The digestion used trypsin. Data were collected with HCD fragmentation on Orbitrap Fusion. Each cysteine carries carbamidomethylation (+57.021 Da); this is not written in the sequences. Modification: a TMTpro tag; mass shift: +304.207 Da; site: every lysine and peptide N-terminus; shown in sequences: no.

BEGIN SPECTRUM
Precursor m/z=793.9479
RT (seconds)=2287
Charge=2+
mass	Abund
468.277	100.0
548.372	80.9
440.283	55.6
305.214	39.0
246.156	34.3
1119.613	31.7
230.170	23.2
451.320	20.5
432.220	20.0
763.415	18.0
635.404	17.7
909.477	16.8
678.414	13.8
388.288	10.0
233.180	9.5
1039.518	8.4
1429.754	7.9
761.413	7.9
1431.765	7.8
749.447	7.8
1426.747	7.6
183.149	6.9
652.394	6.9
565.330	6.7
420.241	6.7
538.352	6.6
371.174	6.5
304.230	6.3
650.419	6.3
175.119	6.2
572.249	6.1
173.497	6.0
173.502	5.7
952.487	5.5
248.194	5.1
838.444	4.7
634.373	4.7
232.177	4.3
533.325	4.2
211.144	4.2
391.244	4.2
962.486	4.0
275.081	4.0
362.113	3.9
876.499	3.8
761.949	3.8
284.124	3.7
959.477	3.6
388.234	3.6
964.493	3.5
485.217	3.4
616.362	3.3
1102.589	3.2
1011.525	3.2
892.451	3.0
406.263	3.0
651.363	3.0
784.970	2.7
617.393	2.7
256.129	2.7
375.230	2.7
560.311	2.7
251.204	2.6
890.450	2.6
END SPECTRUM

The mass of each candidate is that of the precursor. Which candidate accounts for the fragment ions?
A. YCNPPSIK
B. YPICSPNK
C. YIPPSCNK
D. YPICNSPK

Answer: D
Matched b and y ions: 4 for A, 10 for B, 6 for C and 14 for D.

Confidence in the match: very high, 99%
Fragment assignments:
468.277 b1
548.372 y2
440.283 a1
305.214 tag ion
1119.613 y7
451.320 y1
635.404 y3
909.477 y5
678.414 b3
1039.518 b6
749.447 y4
183.149 PI-28 internal
565.330 b2
371.174 PIC internal
650.419 a3
572.249 PICNS internal
952.487 b5
838.444 b4
211.144 PI internal
275.081 CN internal
362.113 CNS internal
485.217 PICN internal
1102.589 y7-17
1011.525 a6
892.451 y5-17
617.393 y3-18
375.230 y4(2+)
560.311 y7(2+)